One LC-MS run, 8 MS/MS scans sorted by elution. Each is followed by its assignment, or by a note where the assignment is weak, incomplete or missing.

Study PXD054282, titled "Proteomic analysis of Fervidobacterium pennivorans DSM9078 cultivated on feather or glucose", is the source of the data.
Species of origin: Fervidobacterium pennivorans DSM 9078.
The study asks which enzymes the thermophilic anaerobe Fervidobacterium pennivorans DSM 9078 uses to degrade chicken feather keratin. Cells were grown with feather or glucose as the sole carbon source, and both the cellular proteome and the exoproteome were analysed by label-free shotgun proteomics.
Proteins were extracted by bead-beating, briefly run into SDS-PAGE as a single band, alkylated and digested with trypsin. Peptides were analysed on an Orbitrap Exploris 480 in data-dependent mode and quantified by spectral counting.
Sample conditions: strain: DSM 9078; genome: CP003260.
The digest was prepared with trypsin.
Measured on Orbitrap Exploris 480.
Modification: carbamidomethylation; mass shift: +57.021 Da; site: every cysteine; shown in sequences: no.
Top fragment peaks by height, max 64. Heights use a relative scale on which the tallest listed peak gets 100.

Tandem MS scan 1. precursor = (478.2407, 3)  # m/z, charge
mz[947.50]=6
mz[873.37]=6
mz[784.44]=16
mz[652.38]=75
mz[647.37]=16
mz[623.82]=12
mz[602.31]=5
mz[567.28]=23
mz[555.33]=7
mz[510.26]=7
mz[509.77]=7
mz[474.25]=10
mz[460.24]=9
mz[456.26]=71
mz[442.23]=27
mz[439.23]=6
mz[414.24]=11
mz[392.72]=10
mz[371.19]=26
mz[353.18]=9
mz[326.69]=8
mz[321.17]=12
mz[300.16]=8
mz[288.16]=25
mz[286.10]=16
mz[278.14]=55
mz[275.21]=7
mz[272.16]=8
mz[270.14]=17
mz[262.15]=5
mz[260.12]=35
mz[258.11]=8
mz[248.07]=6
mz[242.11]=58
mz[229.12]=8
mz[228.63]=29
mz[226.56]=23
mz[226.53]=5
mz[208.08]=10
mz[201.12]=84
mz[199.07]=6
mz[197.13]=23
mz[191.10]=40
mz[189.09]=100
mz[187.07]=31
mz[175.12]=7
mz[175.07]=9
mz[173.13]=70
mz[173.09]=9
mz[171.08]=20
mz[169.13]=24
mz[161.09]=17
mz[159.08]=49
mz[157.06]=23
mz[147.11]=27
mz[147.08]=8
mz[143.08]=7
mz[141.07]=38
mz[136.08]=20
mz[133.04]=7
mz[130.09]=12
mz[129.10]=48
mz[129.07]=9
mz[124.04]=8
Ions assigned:
- a2, 159.08
- y1-18, 129.10
- b2, 187.07
- y1, 147.11
- y10^2, 567.28
- Imm-Y, 136.08
- y6, 647.37
- y7, 784.44
- y11^2, 623.82
- y1-17, 130.09
- y8^2, 474.25
- y7^2, 392.72
- b3, 300.16
- a3, 272.16
- y2, 275.21
- y9^2, 509.77
- y8, 947.50
- b8, 873.37
Interpretation: GEIDAYHSGEVKK
Conf.: confident, 99%
Not ruled out: -
Calculated monoisotopic mass: 1431.6994 Da
Cleavages seen: 9 of 12
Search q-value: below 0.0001
Peptide ends: one end was not made by the enzyme

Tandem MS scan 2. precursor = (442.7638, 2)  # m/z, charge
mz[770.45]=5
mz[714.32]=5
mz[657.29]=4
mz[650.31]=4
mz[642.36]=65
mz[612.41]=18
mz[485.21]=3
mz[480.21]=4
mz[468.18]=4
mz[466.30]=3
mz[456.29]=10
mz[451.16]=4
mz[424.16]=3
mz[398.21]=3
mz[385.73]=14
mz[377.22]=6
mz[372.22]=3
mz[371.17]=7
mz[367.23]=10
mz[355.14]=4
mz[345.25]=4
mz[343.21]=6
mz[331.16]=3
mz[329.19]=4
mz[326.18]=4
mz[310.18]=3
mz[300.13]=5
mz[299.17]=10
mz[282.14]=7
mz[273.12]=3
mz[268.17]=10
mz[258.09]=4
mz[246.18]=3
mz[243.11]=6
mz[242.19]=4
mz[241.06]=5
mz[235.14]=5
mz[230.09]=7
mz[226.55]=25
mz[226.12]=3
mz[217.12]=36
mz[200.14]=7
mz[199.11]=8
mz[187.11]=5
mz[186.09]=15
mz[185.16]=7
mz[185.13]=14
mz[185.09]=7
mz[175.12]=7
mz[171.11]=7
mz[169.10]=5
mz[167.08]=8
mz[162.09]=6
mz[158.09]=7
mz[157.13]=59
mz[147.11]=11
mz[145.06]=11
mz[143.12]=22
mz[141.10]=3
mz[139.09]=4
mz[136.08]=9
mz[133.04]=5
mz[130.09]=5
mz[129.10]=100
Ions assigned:
- y1-18, 129.10
- y6, 612.41
- b2, 145.06
- y1, 147.11
- y1-17, 130.09
- y3, 345.25
- y2, 246.18
- b3, 273.12
Interpretation: SGQPAVVVK
Conf.: possible, 60%
Not ruled out: -

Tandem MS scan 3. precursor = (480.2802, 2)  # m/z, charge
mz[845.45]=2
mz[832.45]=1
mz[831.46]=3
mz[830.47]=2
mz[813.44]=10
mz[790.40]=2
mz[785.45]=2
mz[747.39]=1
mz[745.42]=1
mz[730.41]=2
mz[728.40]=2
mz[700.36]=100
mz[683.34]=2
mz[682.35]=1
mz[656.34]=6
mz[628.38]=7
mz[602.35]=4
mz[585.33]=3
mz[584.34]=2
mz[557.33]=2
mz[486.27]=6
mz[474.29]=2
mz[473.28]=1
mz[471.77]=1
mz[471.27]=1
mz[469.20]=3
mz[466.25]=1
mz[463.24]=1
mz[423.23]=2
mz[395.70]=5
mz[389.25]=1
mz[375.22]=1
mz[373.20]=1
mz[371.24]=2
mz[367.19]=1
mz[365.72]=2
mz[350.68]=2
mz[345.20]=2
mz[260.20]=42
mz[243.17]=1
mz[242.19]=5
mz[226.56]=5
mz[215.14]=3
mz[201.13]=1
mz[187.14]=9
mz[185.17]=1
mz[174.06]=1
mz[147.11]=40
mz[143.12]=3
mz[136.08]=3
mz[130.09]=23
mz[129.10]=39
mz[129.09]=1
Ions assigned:
- b6, 700.36
- y2, 260.20
- y1, 147.11
- y1-18, 129.10
- y1-17, 130.09
- b7, 813.44
- a2, 187.14
- b4, 486.27
- y2-18, 242.19
- b5, 585.33
- b2, 215.14
- b3, 371.24
- a7, 785.45
- y4, 474.29
- b6^2, 350.68
- y6-17, 728.40
- b6-17, 683.34
- y6, 745.42
- p-18^2, 471.27
- b6-18, 682.35
- y2-17, 243.17
- y3, 375.22
- p-17^2, 471.77
Interpretation: TIRDVDLK
Conf.: confident, 99%
Not ruled out: -
Calculated monoisotopic mass: 958.5447 Da
Cleavages seen: 6 of 7
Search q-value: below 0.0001
Peptide ends: one end was not made by the enzyme

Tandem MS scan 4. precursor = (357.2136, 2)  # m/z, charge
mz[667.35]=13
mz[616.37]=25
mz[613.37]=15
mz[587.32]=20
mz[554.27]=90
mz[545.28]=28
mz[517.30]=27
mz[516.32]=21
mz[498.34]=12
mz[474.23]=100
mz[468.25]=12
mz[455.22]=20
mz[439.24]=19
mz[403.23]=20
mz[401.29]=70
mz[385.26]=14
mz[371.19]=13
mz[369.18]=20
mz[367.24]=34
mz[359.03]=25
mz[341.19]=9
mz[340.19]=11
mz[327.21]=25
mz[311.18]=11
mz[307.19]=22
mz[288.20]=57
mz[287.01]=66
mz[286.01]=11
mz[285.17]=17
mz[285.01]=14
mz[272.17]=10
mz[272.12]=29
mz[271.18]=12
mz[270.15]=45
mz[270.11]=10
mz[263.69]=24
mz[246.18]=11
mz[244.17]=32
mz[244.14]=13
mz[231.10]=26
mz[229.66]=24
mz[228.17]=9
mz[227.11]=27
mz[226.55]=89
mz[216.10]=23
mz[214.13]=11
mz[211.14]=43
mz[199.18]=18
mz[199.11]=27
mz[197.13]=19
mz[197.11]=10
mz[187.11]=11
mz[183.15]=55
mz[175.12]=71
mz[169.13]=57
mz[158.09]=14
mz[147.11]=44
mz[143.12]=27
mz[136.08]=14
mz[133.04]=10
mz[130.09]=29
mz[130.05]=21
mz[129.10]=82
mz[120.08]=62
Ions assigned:
- y1-18, 129.10
- a2, 169.13
- y1, 147.11
- y1-17, 130.09
- y5, 517.30
- y6, 616.37
- b4, 369.18
- b2, 197.13
- b5, 468.25
- y2, 246.18
- y2-18, 228.17
Interpretation: PVGDVVK
Conf.: likely, 75%
Not ruled out: -

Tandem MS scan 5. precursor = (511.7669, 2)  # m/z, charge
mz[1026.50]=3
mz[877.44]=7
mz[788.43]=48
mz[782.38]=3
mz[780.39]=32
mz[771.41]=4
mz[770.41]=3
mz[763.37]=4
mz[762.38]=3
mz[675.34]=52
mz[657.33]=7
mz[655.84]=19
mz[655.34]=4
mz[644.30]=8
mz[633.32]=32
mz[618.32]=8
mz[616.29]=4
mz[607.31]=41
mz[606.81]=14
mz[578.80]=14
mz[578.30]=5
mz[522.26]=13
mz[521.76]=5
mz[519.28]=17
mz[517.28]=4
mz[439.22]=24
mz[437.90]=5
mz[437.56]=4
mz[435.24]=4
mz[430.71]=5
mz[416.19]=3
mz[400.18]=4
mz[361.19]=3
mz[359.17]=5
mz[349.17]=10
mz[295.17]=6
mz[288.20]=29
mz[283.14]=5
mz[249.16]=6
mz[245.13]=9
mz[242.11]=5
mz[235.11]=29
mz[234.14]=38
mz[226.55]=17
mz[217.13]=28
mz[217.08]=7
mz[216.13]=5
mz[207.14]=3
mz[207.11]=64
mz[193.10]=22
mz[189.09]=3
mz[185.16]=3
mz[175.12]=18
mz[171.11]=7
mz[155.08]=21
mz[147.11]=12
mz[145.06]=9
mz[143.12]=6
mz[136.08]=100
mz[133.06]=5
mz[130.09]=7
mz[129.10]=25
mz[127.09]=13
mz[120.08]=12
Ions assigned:
- Imm-Y, 136.08
- a2, 207.11
- y6, 675.34
- y7, 788.43
- b2, 235.11
- y2, 288.20
- y1, 175.12
- y5, 618.32
- y6-18, 657.33
- y4, 517.28
- y7-18, 770.41
Interpretation: AYLGTNDLR
Conf.: confident, 99%
Not ruled out: -
Calculated monoisotopic mass: 1021.5193 Da
Cleavages seen: 6 of 8
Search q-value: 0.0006
Peptide ends: one end was not made by the enzyme

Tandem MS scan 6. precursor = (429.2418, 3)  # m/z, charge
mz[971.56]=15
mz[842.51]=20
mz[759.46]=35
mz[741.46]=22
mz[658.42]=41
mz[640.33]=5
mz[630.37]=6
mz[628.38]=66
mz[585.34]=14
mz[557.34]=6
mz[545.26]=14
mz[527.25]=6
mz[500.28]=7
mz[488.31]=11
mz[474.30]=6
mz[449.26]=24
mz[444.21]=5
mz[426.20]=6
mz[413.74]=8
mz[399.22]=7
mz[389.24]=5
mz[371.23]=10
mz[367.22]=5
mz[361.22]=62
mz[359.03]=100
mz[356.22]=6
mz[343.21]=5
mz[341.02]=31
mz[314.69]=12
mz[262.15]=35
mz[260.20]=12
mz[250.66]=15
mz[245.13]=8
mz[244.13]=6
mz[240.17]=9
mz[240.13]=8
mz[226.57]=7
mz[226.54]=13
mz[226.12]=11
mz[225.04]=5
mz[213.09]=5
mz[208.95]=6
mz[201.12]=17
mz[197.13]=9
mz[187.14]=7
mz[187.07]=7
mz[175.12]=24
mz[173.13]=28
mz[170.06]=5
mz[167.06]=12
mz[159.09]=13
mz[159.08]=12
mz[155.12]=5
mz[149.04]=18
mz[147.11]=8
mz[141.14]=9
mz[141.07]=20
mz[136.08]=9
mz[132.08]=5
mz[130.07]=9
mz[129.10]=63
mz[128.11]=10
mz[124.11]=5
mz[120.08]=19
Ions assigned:
- y6, 628.38
- y3, 361.22
- y2, 262.15
- y1, 175.12
- y7, 741.46
- y8, 842.51
- y9, 971.56
- b5, 545.26
- a2, 159.08
- y6^2, 314.69
- y7^2, 371.23
- y2-17, 245.13
- b2, 187.07
- y4, 474.30
- b5-18, 527.25
- b4-18, 426.20
- y5, 557.34
- b4, 444.21
- y10^3, 367.22
- y3-18, 343.21
- b6-18, 640.33
Interpretation: ADKETLAT(-h2o)LVSR
Conf.: probable, 90%
Not ruled out: -
Calculated monoisotopic mass: 1284.7038 Da
Cleavages seen: 10 of 11
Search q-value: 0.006

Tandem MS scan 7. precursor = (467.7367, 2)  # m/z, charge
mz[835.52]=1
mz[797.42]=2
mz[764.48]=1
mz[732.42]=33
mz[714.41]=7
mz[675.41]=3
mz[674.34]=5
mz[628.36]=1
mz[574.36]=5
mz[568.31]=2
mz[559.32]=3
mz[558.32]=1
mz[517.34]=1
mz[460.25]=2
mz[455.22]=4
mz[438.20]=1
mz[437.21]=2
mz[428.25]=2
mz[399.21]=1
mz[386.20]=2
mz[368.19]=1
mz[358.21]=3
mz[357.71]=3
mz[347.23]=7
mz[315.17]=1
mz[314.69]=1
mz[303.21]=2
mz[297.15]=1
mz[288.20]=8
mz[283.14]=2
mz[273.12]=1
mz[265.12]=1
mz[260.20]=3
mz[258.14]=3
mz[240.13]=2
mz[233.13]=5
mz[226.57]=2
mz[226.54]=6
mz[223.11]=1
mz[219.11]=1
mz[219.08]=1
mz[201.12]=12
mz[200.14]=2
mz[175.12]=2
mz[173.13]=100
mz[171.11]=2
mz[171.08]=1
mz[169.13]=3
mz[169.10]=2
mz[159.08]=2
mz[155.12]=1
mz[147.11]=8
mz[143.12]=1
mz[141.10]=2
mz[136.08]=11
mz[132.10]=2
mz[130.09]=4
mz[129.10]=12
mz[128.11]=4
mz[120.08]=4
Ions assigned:
- y2, 288.20
- a2, 233.13
- y6, 674.34
- y5, 559.32
- y1, 175.12
- y3-17, 386.20
- y4, 460.25
Interpretation: M(ox)IDVGDLR
Conf.: probable, 85%
Not ruled out: -
Calculated monoisotopic mass: 933.4590 Da
Cleavages seen: 5 of 7
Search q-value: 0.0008
Peptide ends: one end was not made by the enzyme

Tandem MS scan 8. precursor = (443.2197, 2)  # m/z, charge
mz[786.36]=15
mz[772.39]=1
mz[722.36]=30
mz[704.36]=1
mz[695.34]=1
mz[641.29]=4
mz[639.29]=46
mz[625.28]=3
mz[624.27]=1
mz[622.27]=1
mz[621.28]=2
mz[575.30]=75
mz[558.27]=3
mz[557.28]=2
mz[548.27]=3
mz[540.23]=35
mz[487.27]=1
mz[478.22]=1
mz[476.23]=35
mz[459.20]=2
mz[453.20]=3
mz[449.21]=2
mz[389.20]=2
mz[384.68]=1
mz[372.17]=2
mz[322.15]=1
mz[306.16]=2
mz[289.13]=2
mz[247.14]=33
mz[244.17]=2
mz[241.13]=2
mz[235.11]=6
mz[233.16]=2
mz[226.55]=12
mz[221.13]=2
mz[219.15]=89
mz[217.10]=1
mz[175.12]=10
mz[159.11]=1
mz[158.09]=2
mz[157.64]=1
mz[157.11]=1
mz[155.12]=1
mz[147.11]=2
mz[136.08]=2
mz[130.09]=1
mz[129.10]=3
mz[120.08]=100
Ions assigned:
- Imm-F, 120.08
- a2, 219.15
- y5-64, 575.30
- y5, 639.29
- y4, 540.23
- y4-64, 476.23
- b2, 247.14
- y6-64, 722.36
- y6, 786.36
- y1, 175.12
- y3, 453.20
- y1-17, 158.09
- y3-64, 389.20
- y5-18, 621.28
- y2-17, 289.13
- y2, 306.16
- y5-17, 622.27
- y6-18^2, 384.68
- y1-18, 157.11
Interpretation: VFVSM(ox)MR
Conf.: probable, 95%
Not ruled out: VFVSMM(ox)R [unlikely, 5%]
Calculated monoisotopic mass: 884.4248 Da
Cleavages seen: 6 of 6
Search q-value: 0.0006
Peptide ends: one end was not made by the enzyme